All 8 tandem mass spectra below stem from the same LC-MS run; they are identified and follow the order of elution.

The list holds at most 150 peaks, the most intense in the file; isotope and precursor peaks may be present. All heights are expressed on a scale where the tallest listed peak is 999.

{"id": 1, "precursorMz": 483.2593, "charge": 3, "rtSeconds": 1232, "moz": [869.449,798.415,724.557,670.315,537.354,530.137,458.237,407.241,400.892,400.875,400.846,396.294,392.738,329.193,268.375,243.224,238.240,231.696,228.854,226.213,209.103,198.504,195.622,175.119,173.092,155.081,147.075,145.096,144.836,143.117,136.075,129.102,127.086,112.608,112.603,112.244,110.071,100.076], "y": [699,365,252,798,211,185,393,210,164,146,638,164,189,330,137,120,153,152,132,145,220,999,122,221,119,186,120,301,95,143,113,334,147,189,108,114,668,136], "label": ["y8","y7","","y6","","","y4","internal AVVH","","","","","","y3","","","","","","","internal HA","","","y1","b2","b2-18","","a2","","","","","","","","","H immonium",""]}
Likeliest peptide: ATAVVHAKPDEPGR (prob. 0.99)
Mods: none; Error: -1.3 ppm; Explained intensity: 45%; From protein: Dynactin subunit 4 (G4VLH7); Organism: Schistosoma mansoni; Neutral mass: 1446.756 Da

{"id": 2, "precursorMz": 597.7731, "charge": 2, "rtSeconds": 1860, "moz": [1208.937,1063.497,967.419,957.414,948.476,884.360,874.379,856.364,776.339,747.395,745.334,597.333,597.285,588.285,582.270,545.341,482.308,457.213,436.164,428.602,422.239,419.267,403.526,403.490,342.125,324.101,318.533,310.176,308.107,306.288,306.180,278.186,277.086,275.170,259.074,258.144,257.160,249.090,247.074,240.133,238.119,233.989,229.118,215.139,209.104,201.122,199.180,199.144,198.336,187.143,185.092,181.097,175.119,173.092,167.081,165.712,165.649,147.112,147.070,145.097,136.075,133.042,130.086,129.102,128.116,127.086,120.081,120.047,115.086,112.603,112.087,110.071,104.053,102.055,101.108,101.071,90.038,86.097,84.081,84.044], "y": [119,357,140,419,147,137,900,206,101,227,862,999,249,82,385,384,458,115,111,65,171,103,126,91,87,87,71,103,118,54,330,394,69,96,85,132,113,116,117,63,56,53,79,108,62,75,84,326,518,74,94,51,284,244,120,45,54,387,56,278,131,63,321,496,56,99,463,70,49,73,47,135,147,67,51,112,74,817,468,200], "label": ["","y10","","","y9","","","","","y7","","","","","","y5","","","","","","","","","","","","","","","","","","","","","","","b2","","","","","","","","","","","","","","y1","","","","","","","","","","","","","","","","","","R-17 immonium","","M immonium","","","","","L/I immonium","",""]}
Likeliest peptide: MDSNSDGVLTR (prob. 0.99)
Mods: none; Error: -2.5 ppm; Explained intensity: 16%; From protein: Putative neuronal calcium sensor (A0A3Q0KH73); Organism: Schistosoma mansoni; Neutral mass: 1193.532 Da
Probably co-isolated: ATM[Oxidation]EYC[Carbamidomethyl]FQK [z=2] - y1 147.11, b2 173.09, y2 275.17, y3 422.24, y4 582.27, y5 745.33, y6 874.38

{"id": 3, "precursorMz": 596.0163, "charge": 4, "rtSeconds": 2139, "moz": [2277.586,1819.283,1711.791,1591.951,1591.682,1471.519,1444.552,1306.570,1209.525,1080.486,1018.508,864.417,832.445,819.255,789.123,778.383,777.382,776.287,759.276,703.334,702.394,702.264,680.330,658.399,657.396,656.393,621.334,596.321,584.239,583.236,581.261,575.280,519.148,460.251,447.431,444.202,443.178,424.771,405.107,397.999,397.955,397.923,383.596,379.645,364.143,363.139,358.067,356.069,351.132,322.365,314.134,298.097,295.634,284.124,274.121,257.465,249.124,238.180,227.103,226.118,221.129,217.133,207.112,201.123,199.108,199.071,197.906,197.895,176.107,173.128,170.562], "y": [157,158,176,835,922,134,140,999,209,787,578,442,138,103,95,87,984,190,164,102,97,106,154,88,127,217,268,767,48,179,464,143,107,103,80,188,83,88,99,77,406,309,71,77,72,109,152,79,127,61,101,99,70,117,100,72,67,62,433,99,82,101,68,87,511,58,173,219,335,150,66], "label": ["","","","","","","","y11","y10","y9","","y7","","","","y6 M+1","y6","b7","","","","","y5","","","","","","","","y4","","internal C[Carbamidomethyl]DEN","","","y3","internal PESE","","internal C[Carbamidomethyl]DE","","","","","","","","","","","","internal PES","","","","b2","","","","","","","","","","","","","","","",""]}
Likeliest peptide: IC[Carbamidomethyl]DENSGVSLPESESPVHC[Carbamidomethyl]HK (prob. 0.99)
Mods: carbamidomethylation on C2 and carbamidomethylation on C19; Error: -2.6 ppm; Explained intensity: 32%; From protein: MRH domain-containing protein (A0A3Q0KQP6); Organism: Schistosoma mansoni; Neutral mass: 2380.036 Da

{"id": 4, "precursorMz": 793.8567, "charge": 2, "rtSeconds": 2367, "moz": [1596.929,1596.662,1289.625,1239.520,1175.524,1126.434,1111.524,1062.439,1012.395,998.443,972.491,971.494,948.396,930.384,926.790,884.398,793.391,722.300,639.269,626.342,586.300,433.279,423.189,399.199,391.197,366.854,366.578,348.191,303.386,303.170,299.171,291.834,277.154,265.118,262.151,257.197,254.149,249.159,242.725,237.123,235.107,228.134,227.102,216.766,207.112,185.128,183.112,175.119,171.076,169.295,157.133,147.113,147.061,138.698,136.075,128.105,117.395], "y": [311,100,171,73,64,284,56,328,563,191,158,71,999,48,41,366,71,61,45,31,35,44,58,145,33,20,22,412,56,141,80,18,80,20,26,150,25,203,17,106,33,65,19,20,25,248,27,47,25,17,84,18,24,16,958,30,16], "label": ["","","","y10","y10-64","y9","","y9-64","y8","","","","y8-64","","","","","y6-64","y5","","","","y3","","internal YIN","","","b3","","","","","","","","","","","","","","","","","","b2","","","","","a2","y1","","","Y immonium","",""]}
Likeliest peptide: LAYINPEM[Oxidation]SEM[Oxidation]EK (prob. 0.99)
Mods: oxidation on M8 and oxidation on M11; Error: -1.0 ppm; Explained intensity: 57%; From protein: Stress-induced-phosphoprotein 1 (G4VPU9); Organism: Schistosoma mansoni; Neutral mass: 1585.699 Da

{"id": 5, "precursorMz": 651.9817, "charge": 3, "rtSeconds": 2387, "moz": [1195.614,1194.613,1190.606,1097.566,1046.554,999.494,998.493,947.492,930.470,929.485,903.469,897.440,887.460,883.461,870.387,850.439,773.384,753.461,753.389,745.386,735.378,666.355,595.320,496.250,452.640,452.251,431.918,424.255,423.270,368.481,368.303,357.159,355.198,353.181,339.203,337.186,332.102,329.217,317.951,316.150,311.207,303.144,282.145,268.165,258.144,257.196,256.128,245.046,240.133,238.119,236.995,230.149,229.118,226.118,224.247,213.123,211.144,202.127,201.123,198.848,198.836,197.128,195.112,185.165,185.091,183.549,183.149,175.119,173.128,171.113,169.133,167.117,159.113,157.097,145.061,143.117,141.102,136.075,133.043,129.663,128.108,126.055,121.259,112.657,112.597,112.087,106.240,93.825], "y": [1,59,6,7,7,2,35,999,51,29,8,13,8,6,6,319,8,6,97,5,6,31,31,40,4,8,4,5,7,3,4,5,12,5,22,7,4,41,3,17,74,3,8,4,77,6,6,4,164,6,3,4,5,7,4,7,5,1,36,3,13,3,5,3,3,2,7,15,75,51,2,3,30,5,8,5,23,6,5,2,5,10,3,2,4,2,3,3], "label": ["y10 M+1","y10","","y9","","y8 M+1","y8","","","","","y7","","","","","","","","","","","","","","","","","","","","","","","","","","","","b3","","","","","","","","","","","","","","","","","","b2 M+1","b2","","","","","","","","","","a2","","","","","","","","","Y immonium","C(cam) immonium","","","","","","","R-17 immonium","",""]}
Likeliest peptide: SLDLGNC[Carbamidomethyl]PVTSTENYRK (prob. 0.90)
Mods: carbamidomethylation on C7; Error: -1.5 ppm; Explained intensity: 10%; Neutral mass: 1952.923 Da
Probably co-isolated: LGSVPPSAVGTYR [z=2] - b2 171.11, y1 175.12, b3 258.14, y4 496.25, y5 595.32, y6 666.36, y7 753.39, y8 850.44, y9 947.49

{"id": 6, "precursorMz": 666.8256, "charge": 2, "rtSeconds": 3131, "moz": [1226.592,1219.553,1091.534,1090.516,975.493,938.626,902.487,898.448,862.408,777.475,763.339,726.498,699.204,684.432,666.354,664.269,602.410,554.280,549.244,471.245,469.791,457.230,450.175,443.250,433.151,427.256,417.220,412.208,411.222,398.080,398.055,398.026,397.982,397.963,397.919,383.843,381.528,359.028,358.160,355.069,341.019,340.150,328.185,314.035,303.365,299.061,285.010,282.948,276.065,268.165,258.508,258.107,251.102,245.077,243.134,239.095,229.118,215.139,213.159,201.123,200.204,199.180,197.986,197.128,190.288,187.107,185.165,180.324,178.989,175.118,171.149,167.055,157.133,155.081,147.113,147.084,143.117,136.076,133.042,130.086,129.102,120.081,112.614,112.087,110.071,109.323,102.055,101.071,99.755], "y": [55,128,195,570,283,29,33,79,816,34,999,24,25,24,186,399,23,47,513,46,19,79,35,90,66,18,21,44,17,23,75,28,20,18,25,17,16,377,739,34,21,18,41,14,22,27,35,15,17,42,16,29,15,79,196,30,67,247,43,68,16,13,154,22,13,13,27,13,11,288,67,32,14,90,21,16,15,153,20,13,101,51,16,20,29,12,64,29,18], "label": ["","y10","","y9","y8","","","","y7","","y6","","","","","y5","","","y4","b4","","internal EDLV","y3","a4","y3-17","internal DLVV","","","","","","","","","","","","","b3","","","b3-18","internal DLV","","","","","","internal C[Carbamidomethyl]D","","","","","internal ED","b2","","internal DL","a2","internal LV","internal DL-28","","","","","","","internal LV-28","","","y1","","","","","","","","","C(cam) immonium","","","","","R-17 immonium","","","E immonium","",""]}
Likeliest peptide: IEDLVVDVC[Carbamidomethyl]DR (prob. 0.99)
Mods: carbamidomethylation on C9; Error: -1.9 ppm; Explained intensity: 69%; From protein: Asparagine--tRNA ligase, cytoplasmic (G4LWW1); Organism: Schistosoma mansoni; Neutral mass: 1331.637 Da

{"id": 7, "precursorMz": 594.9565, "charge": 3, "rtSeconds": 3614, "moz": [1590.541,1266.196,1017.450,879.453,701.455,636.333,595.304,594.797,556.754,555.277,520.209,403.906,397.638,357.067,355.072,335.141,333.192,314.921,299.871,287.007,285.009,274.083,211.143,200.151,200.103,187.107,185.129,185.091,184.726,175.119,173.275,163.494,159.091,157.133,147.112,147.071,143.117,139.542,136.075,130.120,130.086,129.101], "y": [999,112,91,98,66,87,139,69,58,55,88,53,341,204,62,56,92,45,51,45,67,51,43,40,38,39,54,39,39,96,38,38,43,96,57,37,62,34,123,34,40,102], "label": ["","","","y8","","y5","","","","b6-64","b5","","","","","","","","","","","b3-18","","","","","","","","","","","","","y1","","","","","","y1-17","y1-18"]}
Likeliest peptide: M[Oxidation]GSLDVPSTGSVNDFLK (prob. 0.90)
Mods: oxidation on M1; Error: -1.6 ppm; Explained intensity: 14%; Neutral mass: 1781.848 Da

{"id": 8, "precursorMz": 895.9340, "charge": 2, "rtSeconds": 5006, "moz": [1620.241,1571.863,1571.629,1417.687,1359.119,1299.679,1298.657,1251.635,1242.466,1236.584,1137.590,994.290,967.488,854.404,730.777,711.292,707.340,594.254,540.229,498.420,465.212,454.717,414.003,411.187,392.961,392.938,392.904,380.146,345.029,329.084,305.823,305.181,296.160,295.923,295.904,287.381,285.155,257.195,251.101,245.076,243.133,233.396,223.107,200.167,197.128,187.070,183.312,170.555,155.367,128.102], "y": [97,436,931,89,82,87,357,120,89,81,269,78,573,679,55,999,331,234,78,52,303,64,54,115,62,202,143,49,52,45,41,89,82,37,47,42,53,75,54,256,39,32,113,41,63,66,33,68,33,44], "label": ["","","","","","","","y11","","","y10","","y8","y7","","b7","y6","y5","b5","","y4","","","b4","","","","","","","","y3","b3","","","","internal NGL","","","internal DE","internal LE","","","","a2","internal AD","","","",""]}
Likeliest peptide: [Gln->pyro-Glu]-QLADENGLLFLEC[Carbamidomethyl]SAK (prob. 0.99)
Mods: cyclisation to pyroglutamate on the N-terminus and carbamidomethylation on C13; Error: -1.2 ppm; Explained intensity: 54%; From protein: Ras-related protein Rab-14 (C4PY91); Organism: Schistosoma mansoni; Neutral mass: 1789.853 Da

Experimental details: organism=Schistosoma mansoni. The sample: material: esophageal fragment of adult worm; time: adult, 45 days after mouse infection. The protease used was trypsin. The experiment used Q Exactive HF as its mass spectrometer.